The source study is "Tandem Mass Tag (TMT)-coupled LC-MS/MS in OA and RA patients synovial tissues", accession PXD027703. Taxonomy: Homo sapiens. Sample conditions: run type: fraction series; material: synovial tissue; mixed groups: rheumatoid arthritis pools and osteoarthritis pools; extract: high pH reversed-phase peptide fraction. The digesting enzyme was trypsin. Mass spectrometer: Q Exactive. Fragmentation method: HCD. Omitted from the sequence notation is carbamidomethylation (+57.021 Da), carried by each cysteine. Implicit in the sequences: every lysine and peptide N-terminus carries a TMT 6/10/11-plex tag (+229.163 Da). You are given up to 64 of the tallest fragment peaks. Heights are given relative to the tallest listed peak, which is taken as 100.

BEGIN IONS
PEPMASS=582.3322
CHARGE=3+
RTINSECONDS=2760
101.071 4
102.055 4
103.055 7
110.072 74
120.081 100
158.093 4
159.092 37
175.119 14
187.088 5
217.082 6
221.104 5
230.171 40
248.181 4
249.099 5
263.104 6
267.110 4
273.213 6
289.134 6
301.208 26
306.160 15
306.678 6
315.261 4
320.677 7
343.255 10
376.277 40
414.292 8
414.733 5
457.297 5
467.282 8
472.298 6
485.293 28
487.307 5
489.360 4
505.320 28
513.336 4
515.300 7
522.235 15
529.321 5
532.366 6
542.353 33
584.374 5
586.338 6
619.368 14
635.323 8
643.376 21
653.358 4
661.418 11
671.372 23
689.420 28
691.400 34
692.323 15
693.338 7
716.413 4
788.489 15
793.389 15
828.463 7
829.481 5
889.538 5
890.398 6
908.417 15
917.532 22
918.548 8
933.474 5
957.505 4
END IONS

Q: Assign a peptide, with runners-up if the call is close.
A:
- LAQFVEHWEK [99%]

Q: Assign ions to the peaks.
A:
- 101.071: imm(Q)
- 102.055: imm(E)
- 110.072: imm(H)
- 120.081: imm(F)
- 159.092: imm(W)
- 230.171: tag ion
- 249.099: internal-EH-18
- 267.110: internal-EH
- 315.261: a1
- 343.255: b1
- 376.277: y1
- 414.292: b2
- 414.733: y4(2+)
- 487.307: y2-18
- 505.320: y2
- 542.353: b3
- 689.420: b4
- 691.400: y3
- 788.489: b5
- 828.463: y4
- 889.538: a6
- 917.532: b6
- 957.505: y5

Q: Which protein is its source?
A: Spectrin alpha chain, erythrocytic 1 (SPTA1, P02549), residues 1794 to 1803.

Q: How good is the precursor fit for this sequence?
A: With a calculated m/z of 582.3311, the error comes to +1.9 ppm.

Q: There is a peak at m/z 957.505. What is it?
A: At m/z 957.505: y5, corresponding to the last 5 residues (EHWEK), charge 1+.